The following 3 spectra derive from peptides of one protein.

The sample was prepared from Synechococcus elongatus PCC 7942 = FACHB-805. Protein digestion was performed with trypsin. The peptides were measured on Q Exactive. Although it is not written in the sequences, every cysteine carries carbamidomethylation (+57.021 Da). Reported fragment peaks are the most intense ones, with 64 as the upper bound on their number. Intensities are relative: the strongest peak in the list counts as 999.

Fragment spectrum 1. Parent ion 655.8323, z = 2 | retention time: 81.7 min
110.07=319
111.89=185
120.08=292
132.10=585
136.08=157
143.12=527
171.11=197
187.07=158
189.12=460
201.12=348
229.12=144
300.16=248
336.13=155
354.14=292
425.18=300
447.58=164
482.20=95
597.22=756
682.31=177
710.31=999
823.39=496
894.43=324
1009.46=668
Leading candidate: DTHAGDILADLGL
Match confidence: 99%
Fragment annotation: imm(H) at 110.07, y1 at 132.10, y2-H2O at 171.11, AD internal at 187.07, y2 at 189.12, DI-CO internal at 201.12, DI internal at 229.12, LAD internal at 300.16, b3-H2O at 336.13, b3 at 354.14, b4 at 425.18, b5 at 482.20, b6 at 597.22, a7 at 682.31, b7 at 710.31, b8 at 823.39, b9 at 894.43, b10 at 1009.46

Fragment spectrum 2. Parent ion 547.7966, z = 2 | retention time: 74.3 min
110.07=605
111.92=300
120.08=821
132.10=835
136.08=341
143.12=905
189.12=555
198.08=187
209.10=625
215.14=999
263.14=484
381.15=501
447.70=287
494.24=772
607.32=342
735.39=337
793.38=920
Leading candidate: HAGDILADLGL
Match confidence: 99%
Fragment annotation: imm(H) at 110.07, y1 at 132.10, y2 at 189.12, b2 at 209.10, b4 at 381.15, b5 at 494.24, b6 at 607.32, b8 at 793.38

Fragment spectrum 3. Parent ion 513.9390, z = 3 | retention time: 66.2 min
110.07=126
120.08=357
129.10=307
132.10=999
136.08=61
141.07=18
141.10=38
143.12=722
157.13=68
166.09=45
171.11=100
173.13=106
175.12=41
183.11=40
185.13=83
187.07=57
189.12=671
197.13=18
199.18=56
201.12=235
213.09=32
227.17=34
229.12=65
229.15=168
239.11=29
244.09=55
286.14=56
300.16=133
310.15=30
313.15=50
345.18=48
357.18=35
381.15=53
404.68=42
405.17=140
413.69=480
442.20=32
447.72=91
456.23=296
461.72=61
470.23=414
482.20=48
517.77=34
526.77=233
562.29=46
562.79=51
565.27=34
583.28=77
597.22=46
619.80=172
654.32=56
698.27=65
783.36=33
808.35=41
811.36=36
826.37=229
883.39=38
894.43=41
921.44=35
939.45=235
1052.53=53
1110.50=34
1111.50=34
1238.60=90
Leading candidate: KTDTHAGDILADLGL
Match confidence: 99%
Fragment annotation: imm(H) at 110.07, y1 at 132.10, LA-CO internal at 157.13, y2-H2O at 171.11, LA internal at 185.13, AD internal at 187.07, y2 at 189.12, IL-CO internal at 199.18, DI-CO internal at 201.12, IL internal at 227.17, DI internal at 229.12, TH internal at 239.11, AGD internal at 244.09, GDI internal at 286.14, LAD internal at 300.16, THA internal at 310.15, b3 at 345.18, AGDI internal at 357.18, HAGD internal at 381.15, b8-H2O++ at 404.68, b8-NH3++ at 405.17, b8++ at 413.69, b9-NH3++ at 461.72, b9++ at 470.23, b10-H2O++ at 517.77, b10++ at 526.77, b11++ at 562.29, b11++ isotope at 562.79, b5-H2O at 565.27, b5 at 583.28, b12++ at 619.80, b6 at 654.32, b8-H2O at 808.35, b8 at 826.37, b9-H2O at 921.44, b9 at 939.45, b10 at 1052.53, b12 at 1238.60

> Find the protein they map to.
thioredoxin-dependent peroxiredoxin (Synpcc7942_2180, Q31L59).

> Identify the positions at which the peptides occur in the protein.
KTDTHAGDILADLGL (131-145), DTHAGDILADLGL (133-145), HAGDILADLGL (135-145).

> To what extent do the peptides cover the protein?
Together they cover 15 out of 145 residues (10%).